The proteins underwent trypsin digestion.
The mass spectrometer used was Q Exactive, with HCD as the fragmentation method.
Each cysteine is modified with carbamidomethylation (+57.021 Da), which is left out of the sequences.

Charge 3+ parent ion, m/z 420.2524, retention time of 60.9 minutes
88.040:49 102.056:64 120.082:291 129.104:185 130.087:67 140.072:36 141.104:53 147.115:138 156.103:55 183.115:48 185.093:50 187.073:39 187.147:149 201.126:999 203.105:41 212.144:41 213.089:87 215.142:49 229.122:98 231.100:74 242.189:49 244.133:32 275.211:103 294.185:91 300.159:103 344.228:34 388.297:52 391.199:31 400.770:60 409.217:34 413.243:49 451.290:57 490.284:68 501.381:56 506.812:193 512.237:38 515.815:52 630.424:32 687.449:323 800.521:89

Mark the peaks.
147.115: y1, 275.211: y2, 388.297: y3, 501.381: y4, 630.424: y5, 687.449: y6, 344.228: y6++, 400.770: y7++, 451.290: y8++, 515.815: y9++, 229.122: b2, 129.104: y1-H2O, 130.087: y1-NH3, 506.812: y9-H2O++, 88.040: a1, 201.126: a2, 187.073: internal GE, 187.147: internal TI-CO, 203.105: internal ET-CO, 213.089: internal ET-H2O, 215.142: internal TI, 231.100: internal ET, 242.189: internal LK, 300.159: internal IGE, 413.243: internal IGEI, 102.056: Imm-E

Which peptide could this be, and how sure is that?
DIETIGEILKK (confidence 99%)

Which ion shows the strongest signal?
Peak m/z 201.126 -> a2: the first 2 residues (DI), charge 1+, minus CO.

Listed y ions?
y1, y2, y3, y4, y5, y6, y7, y8 and y9.